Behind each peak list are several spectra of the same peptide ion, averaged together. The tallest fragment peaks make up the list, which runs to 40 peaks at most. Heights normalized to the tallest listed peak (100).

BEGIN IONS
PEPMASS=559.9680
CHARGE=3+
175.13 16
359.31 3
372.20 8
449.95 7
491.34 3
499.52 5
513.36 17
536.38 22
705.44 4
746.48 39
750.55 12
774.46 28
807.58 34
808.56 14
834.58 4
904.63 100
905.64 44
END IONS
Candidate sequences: {"RVPC(+57.02)NFPGLTITFR": "90%"}
Modified residues: carbamidomethylation on C4
Formula: C76H120N22O19S
Residues the ladder does not order: R1-C4, N5-F6, L9-T10, I11-F13
Fragment ions: 175.13 y1 | 513.36 b4 | 536.38 y4 | 746.48 a6 | 750.55 y6 | 774.46 b6 | 807.58 y7 | 808.56 y7 isotope | 904.63 y8 | 905.64 y8 isotope

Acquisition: This sample is of Zea mays origin. Precursor fragmentation: HCD. Expect fragment mass errors of up to 0.5 m/z.